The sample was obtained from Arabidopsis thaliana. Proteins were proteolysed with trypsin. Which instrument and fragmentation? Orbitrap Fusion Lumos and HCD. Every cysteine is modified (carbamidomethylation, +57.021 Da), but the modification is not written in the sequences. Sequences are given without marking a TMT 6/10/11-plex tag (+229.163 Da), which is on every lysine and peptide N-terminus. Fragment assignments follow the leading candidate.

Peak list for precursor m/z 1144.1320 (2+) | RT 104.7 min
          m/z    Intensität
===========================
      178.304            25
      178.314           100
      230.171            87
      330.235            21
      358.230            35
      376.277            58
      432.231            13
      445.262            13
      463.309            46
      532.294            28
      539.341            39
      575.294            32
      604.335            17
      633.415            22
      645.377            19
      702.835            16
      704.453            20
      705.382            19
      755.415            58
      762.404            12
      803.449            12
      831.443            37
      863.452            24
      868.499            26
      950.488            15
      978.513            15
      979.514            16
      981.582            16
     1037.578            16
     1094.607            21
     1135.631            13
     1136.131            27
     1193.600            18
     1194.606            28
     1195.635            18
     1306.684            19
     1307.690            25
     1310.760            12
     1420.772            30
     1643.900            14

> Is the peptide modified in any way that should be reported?
The answer is no.

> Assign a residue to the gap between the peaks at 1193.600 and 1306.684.
Peak-to-peak difference 113.084; matches leucine or isoleucine (L/I), residue mass 113.084.

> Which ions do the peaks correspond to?
tag ion 230.171
a1+ 330.235
b1+ 358.230
y1+ 376.277
b2+ 445.262
b3+ 532.294
y2+ 539.341
b4+ 645.377
y4+ 755.415
a6+ 803.449
b6+ 831.443
y5+ 868.499
b7+ 978.513
b7+ iso1 979.514
y6+ 981.582
precursor-NH3++ 1135.631
precursor-NH3++ iso1 1136.131
b9+ 1193.600
b10+ 1306.684
b10+ iso1 1307.690

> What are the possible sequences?
QSSLGEFSQLLISEYK [0.99]

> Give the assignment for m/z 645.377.
m/z 645.377 represents b4+, namely the first 4 residues (QSSL), charge 1+.

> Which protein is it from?
GDSL esterase/lipase At4g28780 (At4g28780, Q9SVU5), residues 186 to 201.